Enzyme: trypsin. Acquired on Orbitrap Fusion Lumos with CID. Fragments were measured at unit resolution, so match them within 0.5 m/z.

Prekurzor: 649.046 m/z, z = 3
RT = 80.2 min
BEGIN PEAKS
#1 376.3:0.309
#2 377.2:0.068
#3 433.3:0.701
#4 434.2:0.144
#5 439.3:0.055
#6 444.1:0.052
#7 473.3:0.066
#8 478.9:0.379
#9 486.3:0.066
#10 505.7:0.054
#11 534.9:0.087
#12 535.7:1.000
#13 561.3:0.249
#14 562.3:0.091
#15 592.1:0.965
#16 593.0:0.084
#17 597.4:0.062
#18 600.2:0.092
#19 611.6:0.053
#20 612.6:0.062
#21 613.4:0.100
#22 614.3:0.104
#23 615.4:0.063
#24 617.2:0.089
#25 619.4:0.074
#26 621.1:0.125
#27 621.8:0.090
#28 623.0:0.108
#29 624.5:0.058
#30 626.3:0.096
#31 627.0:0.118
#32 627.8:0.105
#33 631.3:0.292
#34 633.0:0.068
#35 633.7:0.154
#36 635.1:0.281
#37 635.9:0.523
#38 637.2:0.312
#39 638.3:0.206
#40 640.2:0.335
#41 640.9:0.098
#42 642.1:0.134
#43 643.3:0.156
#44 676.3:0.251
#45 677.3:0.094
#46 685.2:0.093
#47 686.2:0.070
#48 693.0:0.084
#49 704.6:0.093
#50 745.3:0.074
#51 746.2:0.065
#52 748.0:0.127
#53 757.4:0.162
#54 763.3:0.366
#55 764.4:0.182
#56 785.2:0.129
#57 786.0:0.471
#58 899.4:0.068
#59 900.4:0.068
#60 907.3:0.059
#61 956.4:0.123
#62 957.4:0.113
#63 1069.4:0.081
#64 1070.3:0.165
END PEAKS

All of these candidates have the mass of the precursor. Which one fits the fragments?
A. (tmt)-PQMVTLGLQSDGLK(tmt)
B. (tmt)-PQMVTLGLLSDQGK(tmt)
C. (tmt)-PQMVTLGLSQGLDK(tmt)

Answer: B

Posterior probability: 99%
Fragment annotation:
376.3  y1+
433.3  y2+
561.3  y3+
676.3  y4+
763.3  y5+
631.3  y10++
685.2  b4+
899.4  b6+
956.4  b7+
478.9  b7++
535.7  b8++
592.1  b9++
635.9  b10++
693.0  b11++
745.3  y5-H2O+
486.3  y7-H2O++
626.3  b10-H2O++
748.0  b12-H2O++
643.3  parent-H2O+++
377.2  y1+ iso1
434.2  y2+ iso1
562.3  y3+ iso1
677.3  y4+ iso1
764.4  y5+ iso1